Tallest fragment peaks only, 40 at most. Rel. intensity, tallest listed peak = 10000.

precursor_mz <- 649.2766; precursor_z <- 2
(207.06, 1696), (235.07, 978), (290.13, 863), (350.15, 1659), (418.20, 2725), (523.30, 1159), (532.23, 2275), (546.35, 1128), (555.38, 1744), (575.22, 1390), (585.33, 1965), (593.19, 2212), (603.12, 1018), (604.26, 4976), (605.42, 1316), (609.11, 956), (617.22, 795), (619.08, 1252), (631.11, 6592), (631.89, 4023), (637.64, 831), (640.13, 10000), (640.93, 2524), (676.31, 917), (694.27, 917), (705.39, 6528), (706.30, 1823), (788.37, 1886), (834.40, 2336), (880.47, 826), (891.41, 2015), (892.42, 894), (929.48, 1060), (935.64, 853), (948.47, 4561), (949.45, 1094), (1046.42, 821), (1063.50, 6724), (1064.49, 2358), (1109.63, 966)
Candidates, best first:
- SFDGGETWQDR [99%]
Error: +1.2 ppm; Backbone bonds with an ion: 8 of 10; Stretches of unproven order: S1-F2, D10-R11
Fragment annotation:
(207.06, 1696) a2, (235.07, 978) b2, (290.13, 863) y2, (350.15, 1659) b3, (418.20, 2725) y3, (523.30, 1159) ?, (532.23, 2275) y9(2+), (546.35, 1128) ?, (555.38, 1744) ?, (575.22, 1390) b6-H2O, (585.33, 1965) ?, (593.19, 2212) b6, (603.12, 1018) ?, (604.26, 4976) y4, (605.42, 1316) y4+i, (609.11, 956) ?, (617.22, 795) ?, (619.08, 1252) ?, (631.11, 6592) ?, (631.89, 4023) ?, (637.64, 831) ?, (640.13, 10000) precursor-H2O(2+), (640.93, 2524) ?, (676.31, 917) b7-H2O, (694.27, 917) b7, (705.39, 6528) y5, (706.30, 1823) y5+i, (788.37, 1886) ?, (834.40, 2336) y6, (880.47, 826) b8, (891.41, 2015) y7, (892.42, 894) y7+i, (929.48, 1060) ?, (935.64, 853) ?, (948.47, 4561) y8, (949.45, 1094) y8+i, (1046.42, 821) y9-NH3, (1063.50, 6724) y9, (1064.49, 2358) y9+i, (1109.63, 966) ?

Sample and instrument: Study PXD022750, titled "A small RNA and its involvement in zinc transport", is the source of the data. The material is from Haloferax volcanii. Recorded for this sample: strain: H66; genotype: wild type; material: cells; extract: cytosolic fraction; medium: Hv-Ca medium with uracil; time: exponential phase (OD650 0.6-0.74). The protease used was trypsin. Fragmentation by CID; spectra measured on LTQ Orbitrap Velos. MS2 resolution: low (0.5 m/z tolerance).